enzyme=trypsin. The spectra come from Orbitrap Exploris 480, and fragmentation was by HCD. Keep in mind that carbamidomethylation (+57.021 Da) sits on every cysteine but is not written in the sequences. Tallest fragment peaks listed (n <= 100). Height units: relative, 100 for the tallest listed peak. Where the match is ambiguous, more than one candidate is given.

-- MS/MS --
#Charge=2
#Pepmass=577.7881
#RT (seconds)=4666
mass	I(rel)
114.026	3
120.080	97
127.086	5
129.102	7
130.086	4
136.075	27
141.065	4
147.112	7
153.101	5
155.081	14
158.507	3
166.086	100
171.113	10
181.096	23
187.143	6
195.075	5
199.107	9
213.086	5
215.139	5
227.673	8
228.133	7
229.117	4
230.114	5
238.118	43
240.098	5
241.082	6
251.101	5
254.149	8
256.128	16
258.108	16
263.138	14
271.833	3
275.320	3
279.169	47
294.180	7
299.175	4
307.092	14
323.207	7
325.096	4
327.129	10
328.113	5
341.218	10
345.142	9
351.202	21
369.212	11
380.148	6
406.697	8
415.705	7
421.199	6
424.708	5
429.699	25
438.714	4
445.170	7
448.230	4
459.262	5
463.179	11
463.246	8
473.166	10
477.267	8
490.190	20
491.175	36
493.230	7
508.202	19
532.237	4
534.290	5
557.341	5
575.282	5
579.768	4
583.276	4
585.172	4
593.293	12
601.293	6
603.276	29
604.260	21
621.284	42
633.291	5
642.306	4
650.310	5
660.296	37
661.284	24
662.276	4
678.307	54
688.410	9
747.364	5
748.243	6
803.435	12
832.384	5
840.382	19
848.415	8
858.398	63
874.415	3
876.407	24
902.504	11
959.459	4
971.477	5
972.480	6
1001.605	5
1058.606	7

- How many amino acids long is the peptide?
  Its length is 10 residues.

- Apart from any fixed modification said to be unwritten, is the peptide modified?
  No, none.

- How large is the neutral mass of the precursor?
  Mass (neutral) 1153.562 Da, computed as (m/z − 1.00728) × 2.

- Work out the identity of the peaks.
  166.086 y_1 +F; 279.169 y_2 +L; 477.267 y_4 +PT; 534.290 y_5 +G; 258.108 b_2 +QE; 345.142 b_3 +S; 508.202 b_4 +Y; 621.284 b_5 +L; 678.307 b_6 +G; 876.407 b_8 +PT; 459.262 y_4-H2O; 240.098 b_2-H2O; 241.082 b_2-NH3; 327.129 b_3-H2O; 328.113 b_3-NH3; 490.190 b_4-H2O; 491.175 b_4-NH3; 603.276 b_5-H2O; 604.260 b_5-NH3; 660.296 b_6-H2O; 661.284 b_6-NH3; 858.398 b_8-H2O; 971.477 b_9-H2O; 230.114 a_2; 593.293 a_5; 650.310 a_6; 848.415 a_8; 127.086 internal-GP-CO; 155.081 internal-GP; 171.113 internal-LG; 181.096 internal-PT-H2O; 187.143 internal-TL-CO; 199.107 internal-PT; 215.139 internal-TL; 238.118 internal-GPT-H2O; 251.101 internal-SY; 256.128 internal-GPT; 369.212 internal-LGPT; 493.230 internal-ESYL; 120.080 F immonium; 136.075 Y immonium; 972.480 b_9-H2O iso1

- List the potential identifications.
  - QESYLGPTLF - secure, 99%

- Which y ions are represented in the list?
  y1, y2, y4 and y5.

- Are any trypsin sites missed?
  No.